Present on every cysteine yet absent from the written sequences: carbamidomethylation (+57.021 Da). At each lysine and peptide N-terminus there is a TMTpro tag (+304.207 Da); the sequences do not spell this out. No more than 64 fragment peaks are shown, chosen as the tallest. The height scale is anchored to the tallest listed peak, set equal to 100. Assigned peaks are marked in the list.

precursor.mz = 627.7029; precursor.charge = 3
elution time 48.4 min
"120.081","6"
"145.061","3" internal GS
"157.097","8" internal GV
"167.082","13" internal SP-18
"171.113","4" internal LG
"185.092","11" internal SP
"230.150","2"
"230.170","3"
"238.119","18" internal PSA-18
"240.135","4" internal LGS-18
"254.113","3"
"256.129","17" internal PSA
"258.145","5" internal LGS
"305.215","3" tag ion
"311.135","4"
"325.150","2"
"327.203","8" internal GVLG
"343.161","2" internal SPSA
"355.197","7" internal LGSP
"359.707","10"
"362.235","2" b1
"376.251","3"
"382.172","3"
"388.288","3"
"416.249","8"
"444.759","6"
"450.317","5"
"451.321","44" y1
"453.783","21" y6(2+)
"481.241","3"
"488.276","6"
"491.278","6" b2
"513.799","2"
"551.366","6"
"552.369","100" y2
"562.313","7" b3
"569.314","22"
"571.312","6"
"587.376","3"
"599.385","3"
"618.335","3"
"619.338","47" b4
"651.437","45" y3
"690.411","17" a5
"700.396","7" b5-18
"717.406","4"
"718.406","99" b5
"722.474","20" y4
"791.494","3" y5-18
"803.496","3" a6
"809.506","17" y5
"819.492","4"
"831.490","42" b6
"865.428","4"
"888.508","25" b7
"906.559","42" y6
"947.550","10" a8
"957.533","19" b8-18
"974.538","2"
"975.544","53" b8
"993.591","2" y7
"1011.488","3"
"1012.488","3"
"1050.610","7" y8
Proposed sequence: GEAGVLGSPSAVTK
Posterior probability: 0.99
PTMs: only the fixed ones
Precursor mass error: +0.2 ppm
Explained intensity: 85%
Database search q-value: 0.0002
Source protein: Unconventional myosin-IXa (Myo9a, Q8C170)
Position in protein: 1576-1589
Species: Mus musculus
Observed mass: 1880.087 Da
Order not fixed by the main ion series: none

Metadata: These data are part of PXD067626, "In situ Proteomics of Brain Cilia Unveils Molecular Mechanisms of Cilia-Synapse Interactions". Sampled organism(s): Mus musculus. Sample details: extract: streptavidin-enriched biotinylated proteins; fraction: fraction 6. The protease here was trypsin. Fragmentation technique: HCD.